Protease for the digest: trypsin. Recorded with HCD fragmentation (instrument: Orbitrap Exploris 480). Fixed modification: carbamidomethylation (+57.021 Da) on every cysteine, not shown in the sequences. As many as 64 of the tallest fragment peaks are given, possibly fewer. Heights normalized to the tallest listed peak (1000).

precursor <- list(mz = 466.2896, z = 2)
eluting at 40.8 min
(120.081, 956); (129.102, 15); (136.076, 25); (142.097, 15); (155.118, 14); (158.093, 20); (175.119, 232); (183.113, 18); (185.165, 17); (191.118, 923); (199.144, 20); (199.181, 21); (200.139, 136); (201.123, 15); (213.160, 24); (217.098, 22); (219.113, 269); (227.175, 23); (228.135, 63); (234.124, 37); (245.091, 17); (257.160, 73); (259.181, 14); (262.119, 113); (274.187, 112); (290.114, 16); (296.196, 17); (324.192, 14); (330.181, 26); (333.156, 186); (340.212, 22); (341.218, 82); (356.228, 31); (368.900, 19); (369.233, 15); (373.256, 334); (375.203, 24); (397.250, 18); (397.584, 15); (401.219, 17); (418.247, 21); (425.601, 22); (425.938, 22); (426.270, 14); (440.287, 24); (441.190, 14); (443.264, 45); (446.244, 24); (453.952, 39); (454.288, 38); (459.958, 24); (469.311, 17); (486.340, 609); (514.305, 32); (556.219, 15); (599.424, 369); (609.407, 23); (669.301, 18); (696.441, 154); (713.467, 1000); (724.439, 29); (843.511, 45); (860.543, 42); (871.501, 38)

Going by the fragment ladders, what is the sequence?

Charge 2+ and m/z 466.2896 put the neutral mass of the precursor at 930.565 Da.

y-ion series, C-terminus onward, starting at 19.018 (water plus a proton):
y1 175.119: +156.101 = R
y2 274.187: +99.068 = V
y3 373.256: +99.069 = V
y4 486.340: +113.084 = L/I
y5 599.424: +113.084 = L/I
y6 713.467: +114.043 = N
y7 860.543: +147.076 = F
From: last y ion; to: whole peptide (MH+); difference: 71.03 = A

b-ion series, N-terminus onward, starting at 1.007 (a proton):
b2 219.113: +218.106 = a gap that may be A + F (this step gives no order)
b3 333.156: +114.043 = N
b4 446.244: +113.088 = L/I

Calculated mass 930.565 Da; matched peptide AFNLLVVR. The steps do not tell L from I, so the letters chosen there are not shown by the ladders.

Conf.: 99%
Identified fragments: {"immonium F": 120.081, "y1-17": 158.093, "y1": 175.119, "int(LV-28)": 185.165, "a2": 191.118, "int(VV)": 199.144, "int(LL-28)": 199.181, "int(NL-28)": 200.139, "int(LV)": 213.160, "b2": 219.113, "int(LL)": 227.175, "int(NL)": 228.135, "int(FN-28)": 234.124, "y2-17": 257.160, "int(FN)": 262.119, "y2": 274.187, "b3": 333.156, "int(NLL)": 341.218, "y3-17": 356.228, "y3": 373.256, "int(FNL)": 375.203, "a4": 418.247, "int(NLLV)": 440.287, "b4": 446.244, "y4-17": 469.311, "y4": 486.340, "y5": 599.424, "y6-17": 696.441, "y6": 713.467, "y7-17": 843.511, "y7": 860.543}